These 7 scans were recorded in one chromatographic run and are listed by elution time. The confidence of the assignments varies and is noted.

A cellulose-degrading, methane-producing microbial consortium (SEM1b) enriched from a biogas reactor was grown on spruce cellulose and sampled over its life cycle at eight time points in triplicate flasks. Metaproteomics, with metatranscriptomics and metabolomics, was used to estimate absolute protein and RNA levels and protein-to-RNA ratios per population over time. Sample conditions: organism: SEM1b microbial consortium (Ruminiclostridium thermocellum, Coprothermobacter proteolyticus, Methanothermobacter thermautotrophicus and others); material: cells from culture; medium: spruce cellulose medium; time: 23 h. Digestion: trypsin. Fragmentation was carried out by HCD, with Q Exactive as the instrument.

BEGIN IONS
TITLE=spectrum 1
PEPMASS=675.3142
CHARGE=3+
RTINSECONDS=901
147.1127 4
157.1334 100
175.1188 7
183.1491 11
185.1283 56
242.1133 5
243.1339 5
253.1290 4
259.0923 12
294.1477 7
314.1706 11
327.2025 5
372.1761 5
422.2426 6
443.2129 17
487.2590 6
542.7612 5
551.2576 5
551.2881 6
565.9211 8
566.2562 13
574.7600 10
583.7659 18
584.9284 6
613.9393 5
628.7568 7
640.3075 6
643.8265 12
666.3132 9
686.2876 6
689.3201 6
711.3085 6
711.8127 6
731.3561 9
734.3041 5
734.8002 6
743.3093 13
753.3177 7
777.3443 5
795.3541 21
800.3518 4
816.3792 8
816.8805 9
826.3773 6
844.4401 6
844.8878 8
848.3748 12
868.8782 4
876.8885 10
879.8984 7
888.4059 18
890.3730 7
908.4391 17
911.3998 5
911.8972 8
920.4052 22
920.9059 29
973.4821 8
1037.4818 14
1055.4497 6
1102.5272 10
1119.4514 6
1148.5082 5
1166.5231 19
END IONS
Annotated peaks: a2 at 157.1334; y1 at 175.1188; b2 at 185.1283; internal SGP at 242.1133; y5-CH4SO at 487.2590; y5 at 551.2576; y16+++ at 584.9284; y17+++ at 613.9393; y7-CH4SO at 689.3201; y13-CH4SO++ at 711.3085; y13-CH4SO++ isotope at 711.8127; y13-H2O++ at 734.3041; y13-NH3++ at 734.8002; y13++ at 743.3093; y7 at 753.3177; y15-CH4SO++ at 816.3792; y15-CH4SO++ isotope at 816.8805; y8-CH4SO at 826.3773; y16-CH4SO++ at 844.8878; y15++ at 848.3748; y16++ at 876.8885; y17-CH4SO++ at 888.4059; y8 at 890.3730; y17-H2O++ at 911.3998; y17-NH3++ at 911.8972; y17++ at 920.4052; y17++ isotope at 920.9059
Call: ALSGPIN(+0.98)IHN(+0.98)DHSDTM(+15.99)GAR
Certainty: likely, 65%
Runners-up: none close

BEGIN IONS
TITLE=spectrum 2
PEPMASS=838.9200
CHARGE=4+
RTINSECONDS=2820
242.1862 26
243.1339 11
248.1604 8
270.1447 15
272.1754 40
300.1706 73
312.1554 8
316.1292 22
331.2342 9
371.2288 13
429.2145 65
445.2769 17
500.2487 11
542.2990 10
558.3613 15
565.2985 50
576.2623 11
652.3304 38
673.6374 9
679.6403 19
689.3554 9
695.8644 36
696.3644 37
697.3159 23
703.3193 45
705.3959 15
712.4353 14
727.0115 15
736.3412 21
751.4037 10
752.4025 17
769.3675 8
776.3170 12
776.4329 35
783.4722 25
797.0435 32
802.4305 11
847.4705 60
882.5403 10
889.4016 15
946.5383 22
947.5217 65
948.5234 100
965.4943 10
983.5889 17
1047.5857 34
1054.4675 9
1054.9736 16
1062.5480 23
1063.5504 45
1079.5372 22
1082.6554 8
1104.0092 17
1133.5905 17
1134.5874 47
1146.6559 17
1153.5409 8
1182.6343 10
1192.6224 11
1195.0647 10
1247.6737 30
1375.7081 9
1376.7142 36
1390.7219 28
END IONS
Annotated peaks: none made
Call: not identified

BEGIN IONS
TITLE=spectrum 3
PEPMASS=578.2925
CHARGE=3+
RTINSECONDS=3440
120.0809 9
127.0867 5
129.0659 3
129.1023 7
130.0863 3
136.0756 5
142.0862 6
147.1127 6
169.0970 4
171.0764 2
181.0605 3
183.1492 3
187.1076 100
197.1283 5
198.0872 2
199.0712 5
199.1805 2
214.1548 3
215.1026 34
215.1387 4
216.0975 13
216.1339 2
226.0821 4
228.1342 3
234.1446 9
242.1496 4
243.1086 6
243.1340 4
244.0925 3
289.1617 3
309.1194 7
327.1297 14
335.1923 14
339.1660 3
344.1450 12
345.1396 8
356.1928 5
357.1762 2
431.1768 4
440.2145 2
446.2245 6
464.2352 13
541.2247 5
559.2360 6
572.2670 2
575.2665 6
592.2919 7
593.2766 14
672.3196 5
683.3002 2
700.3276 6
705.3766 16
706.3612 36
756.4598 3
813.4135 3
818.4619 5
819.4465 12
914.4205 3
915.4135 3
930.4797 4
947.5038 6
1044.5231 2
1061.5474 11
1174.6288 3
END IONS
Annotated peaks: y1-H2O at 129.1023; y1-NH3 at 130.0863; y1 at 147.1127; a2 at 187.1076; internal SQ-H2O at 198.0872; internal QI-CO at 214.1548; b2 at 215.1026; internal LQ(+0.98)-CO at 215.1387; internal SQ at 216.0975; y2-H2O at 216.1339; internal IN at 228.1342; y2 at 234.1446; internal QI at 242.1496; internal NQ at 243.1086; internal LQ(+0.98) at 243.1340; internal ESQ-H2O at 327.1297; y3 at 335.1923; b3 at 344.1450; internal ESQ at 345.1396; internal QIN at 356.1928; b4 at 431.1768; y4-H2O at 446.2245; y4 at 464.2352; b5-H2O at 541.2247; b5 at 559.2360; y5-H2O at 575.2665; y5 at 593.2766; b6 at 672.3196; y6 at 706.3612; y7 at 819.4465; b8 at 914.4205; y8-NH3 at 930.4797; y8 at 947.5038; y9-NH3 at 1044.5231; y9 at 1061.5474; y10 at 1174.6288
Call: DVESQINQILQ(+0.98)ETSK
Certainty: very likely, 95%
Runners-up: none close
Molecular formula: C72H121N19O30
Bonds covered: 13 of 14
Species: Acetivibrio thermocellus
Residues whose order the peaks leave open: D1-V2

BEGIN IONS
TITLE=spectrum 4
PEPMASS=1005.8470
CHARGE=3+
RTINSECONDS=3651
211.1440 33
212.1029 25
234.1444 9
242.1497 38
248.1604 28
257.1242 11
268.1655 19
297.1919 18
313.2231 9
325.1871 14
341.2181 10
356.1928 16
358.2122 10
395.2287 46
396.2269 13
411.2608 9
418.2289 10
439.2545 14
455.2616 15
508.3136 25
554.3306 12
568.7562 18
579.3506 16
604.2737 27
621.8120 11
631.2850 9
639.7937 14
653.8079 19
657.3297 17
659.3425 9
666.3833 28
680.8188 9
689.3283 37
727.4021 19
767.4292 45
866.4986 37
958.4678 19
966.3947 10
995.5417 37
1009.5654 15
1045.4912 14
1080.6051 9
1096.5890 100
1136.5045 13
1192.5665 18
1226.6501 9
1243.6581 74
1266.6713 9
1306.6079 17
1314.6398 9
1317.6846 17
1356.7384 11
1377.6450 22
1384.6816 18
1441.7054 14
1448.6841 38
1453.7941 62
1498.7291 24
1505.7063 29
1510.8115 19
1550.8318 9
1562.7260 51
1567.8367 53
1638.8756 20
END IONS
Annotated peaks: internal PL at 211.1440; internal GGP at 212.1029; b3 at 242.1497; y2 at 248.1604; internal NAA at 257.1242; internal GPL at 268.1655; a4 at 313.2231; internal GGPL at 325.1871; b4 at 341.2181; internal PLF at 358.2122; y3 at 395.2287; y4 at 508.3136; y5 at 579.3506; b12++ at 653.8079; y6 at 666.3833; b13-NH3++ at 680.8188; b13++ at 689.3283; y13++ at 727.4021; y7 at 767.4292; y8 at 866.4986; b9 at 958.4678; y9 at 995.5417; b10 at 1045.4912; y10 at 1096.5890; b11 at 1192.5665; y11 at 1243.6581; b12 at 1306.6079; y12 at 1356.7384; b13 at 1377.6450; b27++ at 1384.6816; b14 at 1448.6841; y13 at 1453.7941; b15 at 1505.7063; y14 at 1510.8115; b16 at 1562.7260; y15 at 1567.8367; y16 at 1638.8756
Call: AVAVMDK(+57.02)ADSFNAAGGPLFTEVTSALFTK
Certainty: toss-up, 55%
Runners-up: AVAVMDKAD(+57.02)SFNAAGGPLFTEVTSALFTK (long shot, 10%); AVAVMD(+57.02)KADSFNAAGGPLFTEVTSALFTK (long shot, 10%)
The doubt is over which residue is modified.

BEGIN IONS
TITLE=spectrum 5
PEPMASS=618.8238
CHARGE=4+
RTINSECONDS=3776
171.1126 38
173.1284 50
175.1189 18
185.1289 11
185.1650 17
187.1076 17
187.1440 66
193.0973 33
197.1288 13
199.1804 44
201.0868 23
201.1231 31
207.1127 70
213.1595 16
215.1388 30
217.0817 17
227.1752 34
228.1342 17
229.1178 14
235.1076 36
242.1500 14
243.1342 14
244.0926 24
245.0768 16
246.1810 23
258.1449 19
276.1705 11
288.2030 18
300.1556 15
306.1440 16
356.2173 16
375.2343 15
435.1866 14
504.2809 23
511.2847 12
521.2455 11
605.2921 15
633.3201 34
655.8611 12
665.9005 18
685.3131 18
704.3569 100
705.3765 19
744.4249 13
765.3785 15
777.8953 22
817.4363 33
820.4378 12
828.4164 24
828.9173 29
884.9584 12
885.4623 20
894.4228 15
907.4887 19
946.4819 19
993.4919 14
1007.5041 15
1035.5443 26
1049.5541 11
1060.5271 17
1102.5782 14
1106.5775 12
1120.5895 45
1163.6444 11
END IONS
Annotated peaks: b2 at 171.1126; y2 at 246.1810; b3 at 258.1449; internal AEV at 300.1556; internal SFA at 306.1440; internal SFAE at 435.1866; b6 at 605.2921; y10++ at 655.8611; b7 at 704.3569; y6 at 744.4249; y12++ at 777.8953; y13++ at 828.4164; y13++ isotope at 828.9173; y14++ at 884.9584; y14++ isotope at 885.4623; y7 at 907.4887; y8 at 1035.5443; y9 at 1163.6444
Call: AVSFAEVLTDEFKQYQ(+0.98)QQIVK
Certainty: toss-up, 40%
Runners-up: AVSFAEVLTDEFKQYQQ(+0.98)QIVK (long shot, 35%); AVSFAEVLTDEFKQYQQQ(+0.98)IVK (long shot, 25%)
The doubt is over which residue is modified.
Species: Acetivibrio thermocellus

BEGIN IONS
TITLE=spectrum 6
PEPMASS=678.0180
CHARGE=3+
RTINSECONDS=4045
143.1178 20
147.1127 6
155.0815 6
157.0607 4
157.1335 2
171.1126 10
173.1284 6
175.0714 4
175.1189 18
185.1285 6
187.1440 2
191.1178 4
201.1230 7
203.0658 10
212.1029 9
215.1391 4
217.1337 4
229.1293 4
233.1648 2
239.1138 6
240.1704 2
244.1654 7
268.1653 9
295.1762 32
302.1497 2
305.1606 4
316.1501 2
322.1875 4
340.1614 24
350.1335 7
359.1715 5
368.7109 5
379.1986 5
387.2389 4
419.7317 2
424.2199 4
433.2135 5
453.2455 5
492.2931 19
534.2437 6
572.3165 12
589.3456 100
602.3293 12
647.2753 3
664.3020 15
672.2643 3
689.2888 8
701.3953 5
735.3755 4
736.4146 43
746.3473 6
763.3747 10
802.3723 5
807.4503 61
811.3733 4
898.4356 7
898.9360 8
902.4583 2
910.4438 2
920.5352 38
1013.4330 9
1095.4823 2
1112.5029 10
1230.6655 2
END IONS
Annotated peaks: internal GI-CO at 143.1178; internal PG at 155.0815; internal LA-CO at 157.1335; internal GI at 171.1126; a2 at 175.0714; y1 at 175.1189; internal LA at 185.1285; b2 at 203.0658; internal PN at 212.1029; internal PGI at 268.1653; y5++ at 295.1762; internal FPG at 302.1497; y2-NH3 at 305.1606; y2 at 322.1875; internal PNQ at 340.1614; b3 at 350.1335; internal FPN at 359.1715; y6++ at 368.7109; internal IN(-17.03)NV at 424.2199; internal PNQI at 453.2455; y4 at 492.2931; y5-NH3 at 572.3165; y5 at 589.3456; internal PNQIN(-17.03)N at 664.3020; b6-NH3 at 672.2643; b6 at 689.2888; y6 at 736.4146; b7 at 802.3723; y7 at 807.4503; y8 at 920.5352; b9 at 1013.4330; b10-NH3 at 1095.4823; b10 at 1112.5029; y11 at 1230.6655
Call: SDFPNQIN(-17.03)NVLAFPGIFR
Certainty: long shot, 35%
Runners-up: SDFPNQINN(-17.03)VLAFPGIFR (long shot, 35%)
The doubt is over which residue is modified.

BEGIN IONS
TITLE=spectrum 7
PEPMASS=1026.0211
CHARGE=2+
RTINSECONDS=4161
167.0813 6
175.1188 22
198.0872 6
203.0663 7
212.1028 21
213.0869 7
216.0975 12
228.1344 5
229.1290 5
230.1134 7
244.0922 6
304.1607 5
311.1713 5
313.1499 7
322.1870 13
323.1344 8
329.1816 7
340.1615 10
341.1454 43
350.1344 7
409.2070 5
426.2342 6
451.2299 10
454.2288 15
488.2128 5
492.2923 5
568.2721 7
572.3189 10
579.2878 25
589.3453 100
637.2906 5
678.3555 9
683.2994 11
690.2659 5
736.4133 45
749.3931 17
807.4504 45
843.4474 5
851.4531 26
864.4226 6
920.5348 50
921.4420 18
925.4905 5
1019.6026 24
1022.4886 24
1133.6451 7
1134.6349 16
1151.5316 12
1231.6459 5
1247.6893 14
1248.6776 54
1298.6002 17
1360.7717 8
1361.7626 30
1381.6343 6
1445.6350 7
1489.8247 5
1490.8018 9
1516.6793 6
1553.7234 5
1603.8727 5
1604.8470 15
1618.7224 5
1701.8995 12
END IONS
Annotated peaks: y1 at 175.1188; b2 at 203.0663; internal PN at 212.1028; internal NQ(+0.98)-CO at 216.0975; internal IN at 228.1344; internal NQ(+0.98) at 244.0922; y2 at 322.1870; internal PNQ(+0.98) at 341.1454; b3 at 350.1344; internal PNQ(+0.98)I at 454.2288; internal FPNQ(+0.98) at 488.2128; y4 at 492.2923; internal PNQ(+0.98)IN at 568.2721; y5-NH3 at 572.3189; y5 at 589.3453; internal PNQ(+0.98)INN(+0.98) at 683.2994; b6 at 690.2659; y6 at 736.4133; y7 at 807.4504; y15++ at 851.4531; y8 at 920.5348; y9 at 1019.6026; y10 at 1134.6349; y11-NH3 at 1231.6459; y11 at 1248.6776; b12-NH3 at 1298.6002; y12 at 1361.7626; y13 at 1490.8018; y14 at 1604.8470; y15 at 1701.8995
Call: SDFPNQ(+0.98)INN(+0.98)VLAFPGIFR
Certainty: toss-up, 50%
Runners-up: SDFPN(+0.98)QINN(+0.98)VLAFPGIFR (long shot, 25%); SDFPNQ(+0.98)IN(+0.98)NVLAFPGIFR (long shot, 15%); SDFPN(+0.98)QIN(+0.98)NVLAFPGIFR (long shot, 10%)
The doubt is over which residue is modified.